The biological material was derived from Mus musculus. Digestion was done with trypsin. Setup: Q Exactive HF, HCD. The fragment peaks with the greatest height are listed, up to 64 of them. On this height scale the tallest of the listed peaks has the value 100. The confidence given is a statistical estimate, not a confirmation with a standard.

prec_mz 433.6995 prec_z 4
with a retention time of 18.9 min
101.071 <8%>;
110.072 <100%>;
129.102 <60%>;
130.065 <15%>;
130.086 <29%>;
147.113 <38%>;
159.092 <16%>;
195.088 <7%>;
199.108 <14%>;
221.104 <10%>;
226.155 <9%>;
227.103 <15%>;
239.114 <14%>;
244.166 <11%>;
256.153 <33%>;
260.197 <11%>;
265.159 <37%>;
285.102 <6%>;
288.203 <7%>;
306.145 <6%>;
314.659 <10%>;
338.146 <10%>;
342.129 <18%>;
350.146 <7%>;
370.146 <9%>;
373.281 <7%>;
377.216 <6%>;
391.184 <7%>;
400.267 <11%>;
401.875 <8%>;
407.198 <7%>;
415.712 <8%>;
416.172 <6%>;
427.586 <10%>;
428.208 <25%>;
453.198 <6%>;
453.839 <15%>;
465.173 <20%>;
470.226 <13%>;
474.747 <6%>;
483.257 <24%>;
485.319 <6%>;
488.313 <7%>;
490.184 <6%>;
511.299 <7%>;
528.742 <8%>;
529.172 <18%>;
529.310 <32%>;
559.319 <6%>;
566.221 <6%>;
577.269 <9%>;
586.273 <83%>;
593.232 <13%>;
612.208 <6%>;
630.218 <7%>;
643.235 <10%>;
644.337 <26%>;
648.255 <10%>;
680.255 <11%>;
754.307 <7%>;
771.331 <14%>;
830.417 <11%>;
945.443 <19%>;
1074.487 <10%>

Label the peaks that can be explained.
y1 (147.113); y2 (260.197); y3 (373.281); y4 (488.313); y6(2+) (377.216); y8(2+) (483.257); y10(3+) (401.875); b2 (285.102); b4 (529.172); b5 (630.218); b8(2+) (490.184); b11(2+) (680.255); b11(3+) (453.839); y1-18 (129.102); y1-17 (130.086); y8-17(2+) (474.747); b2-64 (221.104); b3-64 (350.146); b4-64 (465.173); b5-64 (566.221); b5-18 (612.208); int PDHQD (593.232); immonium Q (101.071); immonium H (110.072)

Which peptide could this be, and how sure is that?
HM[Oxidation]EDTHPDHQDILK (prob. 0.99)
Probably co-isolated: KPEDWDERPK/3 at m/z 433.88, with b2 (226.155); y2 (244.166); y3 (400.267); b4 (470.226); y4 (529.310); y5 (644.337); b6 (771.331); y6 (830.417); y7 (945.443); y8 (1074.487)